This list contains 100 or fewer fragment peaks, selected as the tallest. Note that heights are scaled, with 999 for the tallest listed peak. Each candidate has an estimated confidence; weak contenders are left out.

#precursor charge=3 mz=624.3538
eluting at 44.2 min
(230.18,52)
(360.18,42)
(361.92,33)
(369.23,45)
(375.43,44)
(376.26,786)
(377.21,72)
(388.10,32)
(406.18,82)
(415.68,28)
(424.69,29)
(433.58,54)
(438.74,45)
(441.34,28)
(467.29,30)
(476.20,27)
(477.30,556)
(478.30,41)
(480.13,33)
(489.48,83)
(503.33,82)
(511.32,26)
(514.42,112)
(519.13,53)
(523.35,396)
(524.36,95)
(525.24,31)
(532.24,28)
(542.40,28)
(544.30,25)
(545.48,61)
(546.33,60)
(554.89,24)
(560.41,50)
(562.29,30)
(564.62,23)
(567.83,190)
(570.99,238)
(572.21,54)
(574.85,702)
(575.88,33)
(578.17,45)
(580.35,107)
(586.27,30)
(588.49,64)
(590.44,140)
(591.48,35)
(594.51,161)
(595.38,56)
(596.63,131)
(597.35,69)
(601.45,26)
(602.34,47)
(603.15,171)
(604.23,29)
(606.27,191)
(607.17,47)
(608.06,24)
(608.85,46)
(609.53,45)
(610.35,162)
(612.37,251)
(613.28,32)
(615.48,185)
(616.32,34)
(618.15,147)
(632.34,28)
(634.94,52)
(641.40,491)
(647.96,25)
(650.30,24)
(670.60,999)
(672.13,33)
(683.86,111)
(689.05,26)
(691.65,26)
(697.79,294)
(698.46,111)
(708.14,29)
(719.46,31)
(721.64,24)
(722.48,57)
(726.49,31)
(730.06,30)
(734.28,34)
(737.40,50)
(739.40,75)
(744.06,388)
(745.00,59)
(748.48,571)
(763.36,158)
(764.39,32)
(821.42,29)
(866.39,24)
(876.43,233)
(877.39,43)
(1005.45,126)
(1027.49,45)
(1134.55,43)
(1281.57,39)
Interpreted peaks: 376.26: y1 +K(+229.16), 477.30: y2 +T, 590.44: y3 +L, 737.40: y4 +M(+15.99), 866.39: y5 +E, 554.89: y7++ +LE, 650.30: b3 +(+229.16)-AYW, 763.36: b4 +L, 876.43: b5 +L, 438.74: b5++, 1005.45: b6 +E, 503.33: b6++, 1134.55: b7 +E, 567.83: b7++, 1281.57: b8 +M(+15.99), 641.40: b8++, 697.79: b9++ +L, 748.48: b10++ +T, 377.21: y1 13C, 478.30: y2 13C, 591.48: y3 13C, 764.39: b4 13C, 877.39: b5 13C
Candidate peptides:
1. (+229.16)-AYWLLEEM(+15.99)LTK(+229.16)	99%
Matched intensity: 37%; Protein: BAG family molecular chaperone regulator 4 (BAG4, O95429); Protein positions: 408-418; Species: Homo sapiens; Neutral mass: 1870.040 Da; Order not fixed by the main ion series: A1-W3

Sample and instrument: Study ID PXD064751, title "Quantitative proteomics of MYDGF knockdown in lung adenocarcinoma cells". Species of origin: Homo sapiens. Cleavage enzyme: trypsin. The peptide ions were fragmented by CID; the mass spectrometer was Orbitrap Fusion Lumos. Fragment masses are of low resolution, good to about 0.5 m/z.